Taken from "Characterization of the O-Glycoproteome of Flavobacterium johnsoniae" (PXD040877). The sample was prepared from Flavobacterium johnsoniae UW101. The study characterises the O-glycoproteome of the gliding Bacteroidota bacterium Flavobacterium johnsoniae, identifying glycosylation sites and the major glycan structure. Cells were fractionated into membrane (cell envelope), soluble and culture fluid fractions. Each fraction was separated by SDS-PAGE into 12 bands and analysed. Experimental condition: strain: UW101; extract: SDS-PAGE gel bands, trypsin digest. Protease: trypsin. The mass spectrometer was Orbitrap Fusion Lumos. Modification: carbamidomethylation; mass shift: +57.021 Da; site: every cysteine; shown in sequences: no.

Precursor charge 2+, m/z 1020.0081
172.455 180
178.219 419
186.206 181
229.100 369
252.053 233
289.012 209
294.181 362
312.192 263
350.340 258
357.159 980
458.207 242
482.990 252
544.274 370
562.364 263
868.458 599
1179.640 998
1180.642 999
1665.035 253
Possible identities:
- [Delta:H(2)C(2)]-MAQTTSDVPITPAGVYSFK (0.40)
Observed mass: 2038.002 Da
Fragment matches:
172.455 180 none
178.219 419 none
186.206 181 none
229.100 369 b_2
252.053 233 none
289.012 209 none
294.181 362 y_2
312.192 263 internal PIT
350.340 258 none
357.159 980 b_3
458.207 242 b_4
482.990 252 none
544.274 370 y_4
562.364 263 none
868.458 599 y_8
1179.640 998 y_11
1180.642 999 y_11 iso1
1665.035 253 none